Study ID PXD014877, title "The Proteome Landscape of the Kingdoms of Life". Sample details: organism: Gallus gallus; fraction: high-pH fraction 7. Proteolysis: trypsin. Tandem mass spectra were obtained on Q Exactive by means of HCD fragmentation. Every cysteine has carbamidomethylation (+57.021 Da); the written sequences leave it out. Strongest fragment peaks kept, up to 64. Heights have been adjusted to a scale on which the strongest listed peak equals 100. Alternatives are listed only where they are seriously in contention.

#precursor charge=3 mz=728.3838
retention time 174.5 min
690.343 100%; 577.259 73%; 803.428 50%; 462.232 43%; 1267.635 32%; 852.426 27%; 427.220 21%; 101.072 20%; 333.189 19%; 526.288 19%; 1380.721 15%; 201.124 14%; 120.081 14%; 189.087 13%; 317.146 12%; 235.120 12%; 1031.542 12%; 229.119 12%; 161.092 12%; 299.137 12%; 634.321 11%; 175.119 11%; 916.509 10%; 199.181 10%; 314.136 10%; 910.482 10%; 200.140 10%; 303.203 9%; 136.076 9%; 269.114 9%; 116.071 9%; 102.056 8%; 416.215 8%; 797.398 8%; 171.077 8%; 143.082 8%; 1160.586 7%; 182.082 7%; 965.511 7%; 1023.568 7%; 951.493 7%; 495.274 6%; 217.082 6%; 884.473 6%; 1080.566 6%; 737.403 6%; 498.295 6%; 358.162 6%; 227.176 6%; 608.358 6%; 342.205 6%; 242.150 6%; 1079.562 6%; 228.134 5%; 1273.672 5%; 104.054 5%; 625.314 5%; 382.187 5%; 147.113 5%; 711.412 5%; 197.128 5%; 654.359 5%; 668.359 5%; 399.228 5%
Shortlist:
1) STQVPHFLLEDLLLDEGTR, 99%
Formula: C97H155N25O32 | Precursor error: +1.2 ppm | Matched intensity: 76% | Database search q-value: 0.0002 | Species: Gallus gallus | Precursor neutral mass: 2182.130 Da
Annotation:
m/z 101.072: immonium Q
m/z 102.056: immonium E
m/z 120.081: immonium F
m/z 161.092: a2
m/z 171.077: b2-H2O
m/z 175.119: y1
m/z 189.087: b2
m/z 197.128: internal VP
m/z 199.181: internal LL-CO
m/z 200.140: internal QV-CO
m/z 201.124: internal DL-CO
m/z 227.176: internal LL
m/z 228.134: internal QV
m/z 229.119: internal DL
m/z 235.120: internal PH
m/z 299.137: b3-H2O
m/z 317.146: b3
m/z 333.189: y3
m/z 342.205: internal DLL
m/z 358.162: internal LED
m/z 382.187: internal PHF
m/z 416.215: b4
m/z 462.232: y4
m/z 495.274: internal PHFL
m/z 577.259: y5
m/z 608.358: internal PHFLL
m/z 625.314: b11-H2O++
m/z 634.321: b11++
m/z 690.343: y6
m/z 737.403: internal PHFLLE
m/z 797.398: b7
m/z 803.428: y7
m/z 884.473: y15++
m/z 910.482: b8
m/z 916.509: y8
m/z 1023.568: b9
m/z 1031.542: y9
m/z 1160.586: y10
m/z 1267.635: b11
m/z 1273.672: y11
m/z 1380.721: b12